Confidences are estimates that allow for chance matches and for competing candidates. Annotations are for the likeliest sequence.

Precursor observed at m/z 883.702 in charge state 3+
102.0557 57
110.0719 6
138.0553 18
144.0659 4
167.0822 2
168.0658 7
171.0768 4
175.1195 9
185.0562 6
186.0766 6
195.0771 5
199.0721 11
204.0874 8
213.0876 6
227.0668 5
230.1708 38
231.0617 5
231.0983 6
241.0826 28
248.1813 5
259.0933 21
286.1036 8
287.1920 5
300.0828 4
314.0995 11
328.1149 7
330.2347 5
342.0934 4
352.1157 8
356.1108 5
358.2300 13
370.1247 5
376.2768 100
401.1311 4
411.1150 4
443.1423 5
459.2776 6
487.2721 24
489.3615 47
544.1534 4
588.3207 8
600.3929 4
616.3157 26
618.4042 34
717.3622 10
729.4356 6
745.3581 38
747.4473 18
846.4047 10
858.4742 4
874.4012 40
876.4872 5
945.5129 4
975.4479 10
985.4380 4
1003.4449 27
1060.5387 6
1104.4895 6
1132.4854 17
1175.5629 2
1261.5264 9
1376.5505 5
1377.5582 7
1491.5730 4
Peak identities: {"y1": 376.2768, "y2": 489.3615, "y3": 618.4042, "y4": 747.4473, "y5": 876.4872, "b1": 287.1920, "b2": 358.2300, "b3": 487.2721, "b4": 616.3157, "b5": 745.3581, "b6": 874.4012, "b7": 1003.4449, "b8": 1132.4854, "b9": 1261.5264, "b10": 1376.5505, "b11": 1491.5730, "y3-H2O": 600.3929, "y4-H2O": 729.4356, "y5-H2O": 858.4742, "y6-H3PO4": 945.5129, "y7-H3PO4": 1060.5387, "y8-H3PO4": 1175.5629, "b7-H2O": 985.4380, "a2": 330.2347, "a3": 459.2776, "a4": 588.3207, "a5": 717.3622, "a6": 846.4047, "a7": 975.4479, "a8": 1104.4895, "int(DD)": 231.0617, "int(EE-CO)": 231.0983, "int(EE-H2O)": 241.0826, "int(EE)": 259.0933, "imm. E": 102.0557, "intact tag": 230.1708, "b10 13C": 1377.5582}
Possible sequences:
- [TMT6plex]-GAEEEEEEEDDDS[Phospho]EEEIK[TMT6plex] | almost certain
Molecular formula: C98[13C]8H164N21[15N]2O53P; Explained intensity: 80%; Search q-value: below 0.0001; Source protein: Dematin (Dmtn, Q9WV69); Location: 214-231; Observed mass: 2648.084 Da

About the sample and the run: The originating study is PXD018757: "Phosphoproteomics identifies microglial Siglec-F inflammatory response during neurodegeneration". Species sampled: Mus musculus. Sample details: method: TMT labelled, phosphopeptide enrichment, LC-MS/MS. The digestion used trypsin. Fragmentation type: HCD.